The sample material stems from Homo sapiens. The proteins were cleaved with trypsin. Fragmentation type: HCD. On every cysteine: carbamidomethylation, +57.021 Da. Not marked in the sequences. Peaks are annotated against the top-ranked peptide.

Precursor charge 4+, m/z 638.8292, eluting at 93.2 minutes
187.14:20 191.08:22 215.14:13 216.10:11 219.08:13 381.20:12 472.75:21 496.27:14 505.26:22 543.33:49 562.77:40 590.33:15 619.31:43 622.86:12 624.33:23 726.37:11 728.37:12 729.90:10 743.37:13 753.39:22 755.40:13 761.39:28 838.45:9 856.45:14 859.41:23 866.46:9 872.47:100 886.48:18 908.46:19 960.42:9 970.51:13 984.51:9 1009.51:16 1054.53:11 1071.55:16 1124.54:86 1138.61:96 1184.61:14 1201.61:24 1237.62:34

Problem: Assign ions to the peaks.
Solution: 496.27 -> y4+; 624.33 -> y5+; 761.39 -> y6+; 381.20 -> y6++; 908.46 -> y7+; 1009.51 -> y8+; 505.26 -> y8++; 1124.54 -> y9+; 562.77 -> y9++; 1237.62 -> y10+; 619.31 -> y10++; 726.37 -> y12++; 219.08 -> b2+; 859.41 -> b7+; 191.08 -> a2+; 187.14 -> int TI-CO; 215.14 -> int TI; 216.10 -> int SQ

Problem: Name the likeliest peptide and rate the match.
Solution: MSQLERNIETIIN(+0.98)TFHQYSVK
Match probability: 0.99
Competing matches: n/a

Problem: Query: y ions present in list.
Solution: y4, y5, y6, y7, y8, y9, y10 and y12.

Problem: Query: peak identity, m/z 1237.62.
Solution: That peak, m/z 1237.62, is y10+: the last 10 residues (INTFHQYSVK), charge 1+.

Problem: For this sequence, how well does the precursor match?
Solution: The computed m/z is 638.8258; the error is therefore +5.3 ppm.

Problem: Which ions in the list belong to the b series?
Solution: b2 and b7.